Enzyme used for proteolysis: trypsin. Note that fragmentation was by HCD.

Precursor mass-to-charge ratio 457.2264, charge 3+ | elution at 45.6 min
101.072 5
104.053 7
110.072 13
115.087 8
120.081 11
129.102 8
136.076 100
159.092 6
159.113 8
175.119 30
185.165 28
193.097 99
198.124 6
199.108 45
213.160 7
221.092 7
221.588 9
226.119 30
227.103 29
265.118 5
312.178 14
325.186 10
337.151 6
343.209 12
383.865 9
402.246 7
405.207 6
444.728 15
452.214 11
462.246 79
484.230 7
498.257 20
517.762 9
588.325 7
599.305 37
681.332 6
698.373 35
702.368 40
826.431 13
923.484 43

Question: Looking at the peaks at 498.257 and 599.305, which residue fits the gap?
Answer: The two peaks differ by 101.048; this matches threonine (T), residue mass 101.048.

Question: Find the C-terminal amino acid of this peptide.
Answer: Arginine [R].

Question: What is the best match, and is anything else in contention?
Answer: GYPEPQVTWHR
How sure: 0.99

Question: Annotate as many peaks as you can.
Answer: 136.076: imm Y, 193.097: a2, 462.246: y7²⁺, 199.108: int. PE-CO, 923.484: y7, 599.305: y4, 698.373: y5, 226.119: int. PQ, 175.119: y1, 227.103: int. PE, 498.257: y3, 312.178: y2, 826.431: y6, 110.072: imm H, 452.214: int. PEPQ, 325.186: int. PQV, 383.865: y9³⁺, 517.762: y8-H2O²⁺, 221.092: b2, 159.092: imm W, 405.207: y6-NH3²⁺, 198.124: int. PQ-CO, 101.072: imm Q